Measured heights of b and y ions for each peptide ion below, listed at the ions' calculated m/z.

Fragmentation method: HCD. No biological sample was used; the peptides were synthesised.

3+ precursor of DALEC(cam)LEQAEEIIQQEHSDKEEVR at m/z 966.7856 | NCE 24
175.1190 3 = y1
187.0713 24 = b2
274.1874 8 = y2
300.1554 43 = b3
403.2299 3 = y3
429.1980 30 = b4
500.2463 3 = y8++
532.2725 1 = y4
564.7676 4 = y9++
589.2286 21 = b5
628.7969 4 = y10++
660.3675 5 = y5
692.8262 11 = y11++
702.3127 18 = b6
749.3682 16 = y12++
805.9103 8 = y13++
831.3553 12 = b7
862.4265 4 = y7
870.4316 14 = y14++
934.9529 38 = y15++
959.4139 5 = b8
970.4714 55 = y16++
999.4854 3 = y8
1030.4509 8 = b9
1034.5007 55 = y17++
1099.0220 100 = y18++
1128.5280 3 = y9
1155.5641 62 = y19++
1159.4935 1 = b10
1235.5793 99 = y20++
1256.5865 3 = y10
1300.1007 55 = y21++
1313.0847 3 = b22++
1356.6427 5 = y22++
1384.6451 3 = y11
1401.6202 1 = b12
1497.7292 1 = y12

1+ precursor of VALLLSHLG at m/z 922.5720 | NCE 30
171.1128 8 = b2
284.1969 56 = b3
326.1823 100 = y3
397.2809 46 = b4
413.2143 65 = y4
510.3650 13 = b5
526.2984 29 = y5
597.3970 16 = b6
639.3824 16 = y6
734.4559 54 = b7
752.4665 12 = y7
847.5400 60 = b8

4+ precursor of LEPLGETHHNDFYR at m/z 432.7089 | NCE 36
175.1190 41 = y1
243.1339 27 = b2
338.1823 24 = y2
426.1934 36 = y6++
485.2507 61 = y3
494.7228 27 = y7++
545.2466 18 = y8++
600.2776 18 = y4
609.7679 3 = y9++
638.2787 31 = y10++
694.8207 18 = y11++
695.8229 5 = b12++
714.3206 73 = y5
851.3795 100 = y6
988.4384 14 = y7
1089.4861 4 = y8
1275.5502 3 = y10

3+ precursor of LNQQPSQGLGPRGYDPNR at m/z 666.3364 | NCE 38
175.1190 12 = y1
228.1343 9 = b2
356.1928 7 = b3
386.2146 100 = y3
516.2545 2 = y9++
601.3073 4 = y11++
665.3365 2 = y12++
708.8525 4 = y13++
721.3264 2 = y6
748.8839 4 = b14++
757.3790 37 = y14++
821.4083 4 = y15++
877.4275 3 = y7
885.4375 2 = y16++
1031.5017 4 = y9

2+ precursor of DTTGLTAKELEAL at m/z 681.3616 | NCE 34
132.1019 94 = y1
203.1390 100 = y2
217.0819 39 = b2
318.1296 3 = b3
332.1816 4 = y3
375.1510 29 = b4
459.2324 3 = b9++
488.2351 17 = b5
515.7744 2 = b10++
574.3083 2 = y5
589.2828 13 = b6
660.3199 9 = b7
702.4033 19 = y6
773.4404 15 = y7
788.4149 4 = b8
874.4880 27 = y8
917.4575 39 = b9
987.5721 6 = y9
1030.5415 20 = b10
1044.5935 8 = y10
1145.6412 5 = y11
1159.5841 15 = b11
1230.6212 5 = b12

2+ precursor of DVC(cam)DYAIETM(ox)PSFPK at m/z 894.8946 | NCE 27
147.1128 5 = y1
215.1026 18 = b2
244.1656 58 = y2
375.1333 30 = b3
391.2340 12 = y3
478.2660 2 = y4
490.1602 42 = b4
575.3188 80 = y5
653.2236 23 = b5
722.3542 21 = y6
724.2607 45 = b6
787.8469 3 = y13++
823.4019 42 = y7
837.3447 15 = b7
952.4445 100 = y8
966.3873 6 = b8
1065.5286 80 = y9
1067.4351 5 = b9
1136.5657 74 = y10
1214.4705 3 = b10
1299.6289 26 = y11
1414.6559 23 = y12
1545.6237 2 = b13
1574.6865 5 = y13

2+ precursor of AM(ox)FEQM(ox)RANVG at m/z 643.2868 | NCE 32
175.1077 11 = y2
219.0798 100 = b2
289.1506 2 = y3
366.1482 25 = b3
463.6966 10 = b7++
495.1908 8 = b4
499.2151 3 = b8++
516.2889 25 = y5
556.2366 11 = b9++
623.2494 3 = b5
663.3243 21 = y6
791.3829 38 = y7
920.4254 38 = y8
926.3859 5 = b7
997.4230 5 = b8
1067.4939 72 = y9
1111.4659 8 = b9

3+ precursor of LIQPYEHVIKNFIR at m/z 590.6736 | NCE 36
175.1190 35 = y1
227.1754 24 = b2
288.2030 7 = y2
339.2083 4 = y5++
355.2340 5 = b3
435.2714 14 = y3
513.8140 41 = y8++
549.3143 38 = y4
578.3353 15 = y9++
659.8669 25 = y10++
677.4093 58 = y5
708.3933 65 = y11++
790.4934 100 = y6
889.5618 59 = y7
1026.6207 40 = y8
1155.6633 14 = y9
1318.7267 12 = y10

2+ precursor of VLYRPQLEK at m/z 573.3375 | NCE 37
147.1128 57 = y1
213.1598 32 = b2
259.1526 2 = y4++
276.1554 18 = y2
376.2231 2 = b3
379.2214 9 = b6++
389.2395 10 = y3
435.7634 3 = b7++
467.2613 7 = y7++
500.2847 3 = b8++
517.2980 14 = y4
523.8033 22 = y8++
532.3242 29 = b4
614.3508 27 = y5
629.3770 4 = b5
757.4355 59 = b6
770.4519 14 = y6
870.5196 31 = b7
933.5153 100 = y7
999.5622 46 = b8
1046.5994 46 = y8

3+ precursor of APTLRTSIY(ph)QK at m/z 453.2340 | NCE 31
147.1128 7 = y1
169.0972 6 = b2
275.1714 3 = y2
488.2366 3 = y7++
518.2010 9 = y3
544.7786 22 = y8++
595.3025 100 = y9++
631.2851 2 = y4
643.8289 29 = y10++
718.3171 2 = y5
819.3648 2 = y6